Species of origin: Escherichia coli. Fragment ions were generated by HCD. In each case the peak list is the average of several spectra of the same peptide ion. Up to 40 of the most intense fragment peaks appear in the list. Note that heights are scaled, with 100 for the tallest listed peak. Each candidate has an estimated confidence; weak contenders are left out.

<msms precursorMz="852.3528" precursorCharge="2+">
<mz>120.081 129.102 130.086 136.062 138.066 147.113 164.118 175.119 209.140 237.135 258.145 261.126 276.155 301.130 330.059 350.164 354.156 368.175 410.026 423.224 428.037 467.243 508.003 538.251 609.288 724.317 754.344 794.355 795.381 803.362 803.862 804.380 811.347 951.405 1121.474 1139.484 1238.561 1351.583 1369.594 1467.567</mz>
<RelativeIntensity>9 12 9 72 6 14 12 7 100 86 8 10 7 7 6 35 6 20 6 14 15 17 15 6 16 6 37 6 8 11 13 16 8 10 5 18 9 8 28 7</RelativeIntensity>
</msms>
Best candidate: HVMVSTGT[+79.9663]SDADFEK (confidence 0.40); else HVMVS[+79.9663]TGTSDADFEK (confidence 0.25); else HVMVST[+79.9663]GTSDADFEK (confidence 0.20); else HVMVSTGTS[+79.9663]DADFEK (confidence 0.10)
Protein match: GMP reductase (guaC, P60560)
Protein positions: 98-112
Taxon: Escherichia coli
Fragment annotation (best match): 147.11 y1, 276.16 y2, 423.22 y3, 538.25 y4, 609.29 y5, 724.32 y6, 811.35 y7, 1467.57 y13, 237.14 b2, 368.18 b3, 467.24 b4, 129.10 y1-H2O, 130.09 y1-NH3, 258.15 y2-H2O, 951.41 y9-H3PO4, 1139.48 y11-H3PO4, 1238.56 y12-H3PO4, 1369.59 y13-H3PO4, 350.16 b3-H2O, 795.38 b8-H3PO4, 209.14 a2, 803.36 precursor-H3PO4 2+, 120.08 immonium F, 803.86 precursor-H3PO4 2+ isotope